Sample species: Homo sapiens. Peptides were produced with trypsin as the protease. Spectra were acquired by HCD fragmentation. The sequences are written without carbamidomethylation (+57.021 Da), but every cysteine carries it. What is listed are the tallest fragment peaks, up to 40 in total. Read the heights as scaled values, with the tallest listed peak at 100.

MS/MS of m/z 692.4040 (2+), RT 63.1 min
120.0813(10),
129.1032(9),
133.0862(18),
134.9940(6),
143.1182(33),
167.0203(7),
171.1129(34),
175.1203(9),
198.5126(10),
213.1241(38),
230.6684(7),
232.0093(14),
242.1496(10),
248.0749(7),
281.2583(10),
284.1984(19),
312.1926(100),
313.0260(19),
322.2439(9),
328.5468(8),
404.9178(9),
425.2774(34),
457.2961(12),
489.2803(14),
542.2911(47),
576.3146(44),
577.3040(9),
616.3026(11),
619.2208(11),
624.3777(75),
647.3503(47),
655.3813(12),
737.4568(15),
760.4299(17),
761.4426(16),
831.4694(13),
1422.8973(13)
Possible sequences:
1. [Acetyl]-VAVLQALASTVNR [99%]
Mods: acetylation on the N-terminus
Molecular formula: C60H106N18O19
Calculated monoisotopic mass: 1382.7882 Da
Error: +3.8 ppm
Protein's organism: Homo sapiens
Marked peaks: {"internal AV-CO": 143.12, "internal AV": 171.11, "y(1)": 175.12, "b(2)": 213.12, "internal LQ": 242.15, "a(3)": 284.20, "b(3)": 312.19, "b(4)": 425.28, "y(4)": 489.28, "y(5)": 576.31, "b(6)": 624.38, "y(6)": 647.35, "b(7)": 737.46, "y(7)": 760.43, "y(8)": 831.47}